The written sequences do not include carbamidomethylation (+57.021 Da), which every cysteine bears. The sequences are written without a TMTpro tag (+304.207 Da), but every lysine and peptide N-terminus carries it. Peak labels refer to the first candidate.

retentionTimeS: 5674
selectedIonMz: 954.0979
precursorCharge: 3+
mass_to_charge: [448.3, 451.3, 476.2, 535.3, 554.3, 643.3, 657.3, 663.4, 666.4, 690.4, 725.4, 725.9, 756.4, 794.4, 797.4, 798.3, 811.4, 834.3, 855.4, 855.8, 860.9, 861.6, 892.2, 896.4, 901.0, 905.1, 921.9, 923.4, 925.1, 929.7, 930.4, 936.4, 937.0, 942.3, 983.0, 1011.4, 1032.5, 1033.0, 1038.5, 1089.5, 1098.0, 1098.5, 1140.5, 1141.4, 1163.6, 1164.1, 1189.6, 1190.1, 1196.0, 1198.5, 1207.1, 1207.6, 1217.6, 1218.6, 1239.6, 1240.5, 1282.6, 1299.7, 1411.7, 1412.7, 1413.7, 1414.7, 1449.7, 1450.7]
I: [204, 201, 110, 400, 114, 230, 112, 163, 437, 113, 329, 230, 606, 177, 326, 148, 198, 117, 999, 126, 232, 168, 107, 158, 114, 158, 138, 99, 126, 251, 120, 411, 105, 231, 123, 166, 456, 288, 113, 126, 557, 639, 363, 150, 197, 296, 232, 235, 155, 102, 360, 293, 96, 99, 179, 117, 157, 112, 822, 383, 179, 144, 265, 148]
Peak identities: {"448.3": "y4", "535.3": "y5 +S", "666.4": "y6 +M", "797.4": "y7 +M", "896.4": "y8 +V", "1011.4": "y9 +D", "1140.5": "y10 +E", "1239.6": "y11 +V", "1449.7": "y13 +PI", "725.4": "y13^2", "663.4": "b4", "794.4": "b5 +M", "923.4": "b6 +E", "1038.5": "b7 +D", "1282.6": "b9 +DE", "1411.7": "b10 +E", "811.4": "b12^2 +PI", "860.9": "b13^2 +V", "983.0": "b15^2 +ED", "1032.5": "b16^2 +V", "1098.0": "b17^2 +M", "1163.6": "b18^2 +M", "1207.1": "b19^2 +S", "798.3": "y7 iso1", "1141.4": "y10 iso1", "1240.5": "y11 iso1", "1412.7": "b10 iso1", "1450.7": "y13 iso1"}
Candidate: GTSLMEDDEEPIVEDVMMSSEGR 99%
Modifications: only the fixed ones
Molecular formula: C110[13C]7H191N27[15N]2O47S3
Mass error: -2.3 ppm
Intensity explained: 49%
Bond coverage: 14 of 22
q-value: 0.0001
Protein: Cohesin subunit SA-2 (STAG2, Q8N3U4)
Organism: Homo sapiens
Observed mass: 2859.272 Da

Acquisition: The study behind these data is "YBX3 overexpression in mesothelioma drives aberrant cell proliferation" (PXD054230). Source organism: Homo sapiens. OOPS (AGPC phase partition) interfaces and inputs solubilised in RapiGest, reduced, alkylated, trypsin digested, TMTpro labelled, high-pH reverse-phase fractionated; nano-LC C18 on Orbitrap Eclipse, DDA with TMT MS2/MS3. Sample conditions: material: cultured cells; mixed conditions: mesothelioma patient-derived cell lines 7T, 8T, 13T and healthy primary control cells. Digested with trypsin. The spectra were recorded with CID fragmentation. Fragment m/z values are accurate only to about 0.5.